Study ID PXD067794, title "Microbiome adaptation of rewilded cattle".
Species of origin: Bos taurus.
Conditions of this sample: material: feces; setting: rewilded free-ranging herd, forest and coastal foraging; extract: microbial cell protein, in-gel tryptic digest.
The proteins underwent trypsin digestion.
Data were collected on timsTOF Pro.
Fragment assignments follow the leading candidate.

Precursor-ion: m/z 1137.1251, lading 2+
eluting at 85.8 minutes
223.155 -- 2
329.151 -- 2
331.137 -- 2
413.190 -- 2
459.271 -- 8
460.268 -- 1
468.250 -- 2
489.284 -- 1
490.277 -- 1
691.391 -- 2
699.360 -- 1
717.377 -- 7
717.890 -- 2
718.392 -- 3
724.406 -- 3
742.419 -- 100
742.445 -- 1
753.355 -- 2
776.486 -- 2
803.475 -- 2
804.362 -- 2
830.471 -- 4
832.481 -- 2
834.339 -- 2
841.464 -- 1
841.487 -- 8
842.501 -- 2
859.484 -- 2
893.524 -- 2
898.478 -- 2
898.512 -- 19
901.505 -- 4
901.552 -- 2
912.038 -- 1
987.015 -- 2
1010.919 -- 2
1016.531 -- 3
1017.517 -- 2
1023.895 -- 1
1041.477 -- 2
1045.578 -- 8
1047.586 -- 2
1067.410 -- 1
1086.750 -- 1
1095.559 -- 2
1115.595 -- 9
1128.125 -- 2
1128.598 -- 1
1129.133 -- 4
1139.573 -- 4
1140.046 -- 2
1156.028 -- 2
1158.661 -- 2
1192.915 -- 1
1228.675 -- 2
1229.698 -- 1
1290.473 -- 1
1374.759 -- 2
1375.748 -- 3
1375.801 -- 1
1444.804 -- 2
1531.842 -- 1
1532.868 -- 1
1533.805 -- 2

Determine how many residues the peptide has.
Its length is 21 residues.

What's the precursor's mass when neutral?
The neutral mass is 2272.236 Da, from (m/z − 1.00728) × 2.

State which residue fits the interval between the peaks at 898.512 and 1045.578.
Spacing 147.066 -> phenylalanine (F), residue mass 147.068.

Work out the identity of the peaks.
459.271 y4; 742.419 y7 +PSV; 841.487 y8 +V; 898.512 y9 +G; 1045.578 y10 +F; 1158.661 y11 +L; 717.377 b6; 830.471 b7 +I; 901.505 b8 +A; 1016.531 b9 +D; 1115.595 b10 +V; 1228.675 b11 +L; 1375.748 b12 +F; 1531.842 b14 +GV; 724.406 y7-H2O; 1128.125 prec-H2O^2

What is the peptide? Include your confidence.
DLFLDLIADVLFGVPSVNVAR
ID confidence: 99%